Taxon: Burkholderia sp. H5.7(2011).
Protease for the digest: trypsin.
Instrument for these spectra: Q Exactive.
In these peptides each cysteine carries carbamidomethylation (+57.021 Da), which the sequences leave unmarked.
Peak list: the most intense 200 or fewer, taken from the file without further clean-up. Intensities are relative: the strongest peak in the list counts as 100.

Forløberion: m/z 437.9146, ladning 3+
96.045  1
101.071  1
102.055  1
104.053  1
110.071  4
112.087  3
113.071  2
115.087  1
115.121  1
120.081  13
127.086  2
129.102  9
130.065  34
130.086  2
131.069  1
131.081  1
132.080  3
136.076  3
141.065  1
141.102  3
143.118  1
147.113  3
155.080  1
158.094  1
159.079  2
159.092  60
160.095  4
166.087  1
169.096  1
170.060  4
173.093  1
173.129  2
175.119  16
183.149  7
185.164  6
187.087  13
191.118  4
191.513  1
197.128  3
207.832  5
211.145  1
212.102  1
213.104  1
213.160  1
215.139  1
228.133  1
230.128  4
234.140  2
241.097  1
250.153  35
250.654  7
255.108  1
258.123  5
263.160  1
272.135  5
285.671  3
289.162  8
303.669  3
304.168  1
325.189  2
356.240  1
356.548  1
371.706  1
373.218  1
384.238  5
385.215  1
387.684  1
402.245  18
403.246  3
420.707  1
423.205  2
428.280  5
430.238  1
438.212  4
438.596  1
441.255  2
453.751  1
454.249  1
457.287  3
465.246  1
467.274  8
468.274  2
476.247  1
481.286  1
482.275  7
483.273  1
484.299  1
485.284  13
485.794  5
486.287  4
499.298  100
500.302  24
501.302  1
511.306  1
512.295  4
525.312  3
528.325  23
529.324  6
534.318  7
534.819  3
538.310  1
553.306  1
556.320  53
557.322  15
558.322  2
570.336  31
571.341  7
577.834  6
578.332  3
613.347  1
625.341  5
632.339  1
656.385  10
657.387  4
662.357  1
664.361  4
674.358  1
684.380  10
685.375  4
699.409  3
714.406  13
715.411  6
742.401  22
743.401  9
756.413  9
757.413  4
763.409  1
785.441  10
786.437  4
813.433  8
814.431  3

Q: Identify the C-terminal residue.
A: The residue is arginine (R).

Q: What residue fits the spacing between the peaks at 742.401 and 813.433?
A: The residue matching the gap of 71.032 is alanine (A), residue mass 71.037.

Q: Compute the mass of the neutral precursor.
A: (m/z − 1.00728) × 3 = 1310.722 Da.

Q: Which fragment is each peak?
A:
y1 +R: 175.12
y2 +N: 289.16
y3 +L: 402.25
y4 +P: 499.30
y4^2: 250.15
y5 +A: 570.34
y5^2: 285.67
y6 +W: 756.41
b4: 384.24
b5 +T: 485.28
b6 +A: 556.32
b7 +W: 742.40
b7^2: 371.71
b8 +A: 813.43
b10^2 +PL: 512.30
y1-NH3: 158.09
y2-NH3: 272.14
y3-NH3: 385.22
y4-H2O: 481.29
y4-NH3: 482.28
y5-NH3: 553.31
b2-NH3^2: 120.08
b5-H2O: 467.27
b5-H2O^2: 234.14
b6-H2O: 538.31
a4: 356.24
a5: 457.29
a6: 528.33
a7: 714.41
a8: 785.44
int(AP-CO): 141.10
int(AT-H2O): 155.08
int(AP): 169.10
int(AT): 173.09
int(PL-CO): 183.15
int(PL): 211.15
int(LN): 228.13
int(AW-CO): 230.13
int(AW): 258.12
int(PLN): 325.19
imm R-NH3: 112.09
imm W: 159.09
imm W+i: 160.10
y4^2+i: 250.65
y3+i: 403.25
b5-H2O+i: 468.27
y4-NH3+i: 483.27
b5+i: 486.29
y4+i: 500.30
y4+2i: 501.30
a6+i: 529.32
b6+i: 557.32
b6+2i: 558.32
y5+i: 571.34
a7+i: 715.41
b7+i: 743.40
y6+i: 757.41
b8+i: 814.43

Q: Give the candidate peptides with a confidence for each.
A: RVGATAWAPLNR
Est. probability: 99%
Close rivals: none close

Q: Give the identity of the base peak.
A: That peak, m/z 499.298, is y4: the last 4 residues (PLNR), charge 1+.

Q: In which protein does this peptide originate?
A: Uncharacterized protein (WT26_13320, A0A1B4PSL2, Burkholderia cepacia), residues 302 to 313 (other genes whose proteins hold it: 12).

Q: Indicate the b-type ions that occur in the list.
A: b4, b5, b6, b7, b8 and b10.